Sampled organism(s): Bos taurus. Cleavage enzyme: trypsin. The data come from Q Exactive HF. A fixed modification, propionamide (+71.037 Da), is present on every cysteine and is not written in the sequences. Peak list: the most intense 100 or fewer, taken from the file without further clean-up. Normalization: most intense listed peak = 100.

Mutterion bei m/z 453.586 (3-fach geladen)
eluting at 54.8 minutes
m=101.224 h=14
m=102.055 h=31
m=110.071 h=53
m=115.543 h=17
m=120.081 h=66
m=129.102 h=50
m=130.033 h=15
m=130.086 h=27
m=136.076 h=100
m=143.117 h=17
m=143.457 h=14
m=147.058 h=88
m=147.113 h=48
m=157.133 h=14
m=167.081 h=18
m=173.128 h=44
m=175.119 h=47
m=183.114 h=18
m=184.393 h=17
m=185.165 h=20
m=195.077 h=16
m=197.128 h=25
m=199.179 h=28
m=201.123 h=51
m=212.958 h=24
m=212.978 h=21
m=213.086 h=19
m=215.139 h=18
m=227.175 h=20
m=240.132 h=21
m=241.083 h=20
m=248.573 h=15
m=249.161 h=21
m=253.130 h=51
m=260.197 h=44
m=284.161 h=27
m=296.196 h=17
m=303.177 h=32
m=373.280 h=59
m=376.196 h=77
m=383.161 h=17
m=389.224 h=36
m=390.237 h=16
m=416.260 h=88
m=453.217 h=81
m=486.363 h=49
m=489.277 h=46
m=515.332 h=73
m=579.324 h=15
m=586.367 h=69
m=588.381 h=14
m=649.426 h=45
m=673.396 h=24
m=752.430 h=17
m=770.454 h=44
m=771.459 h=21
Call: LSTLCPSAVLQR (confidence 99%)
PTMs: only the fixed ones
Molecular formula: C58H103N17O18S
Monoisotopic mass: 1357.7388 Da
Intensity explained: 27%
Backbone bonds with an ion: 8 of 11
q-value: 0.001
Protein's organism: Bos taurus
Neutral mass: 1357.736 Da
Peak labels: 175.119 (y1), 303.177 (y2), 416.260 (y3), 515.332 (y4), 586.367 (y5), 673.396 (y6), 770.454 (y7), 201.123 (b2), 183.114 (b2-H2O), 284.161 (b3-H2O), 173.128 (a2), 771.459 (y7 iso1)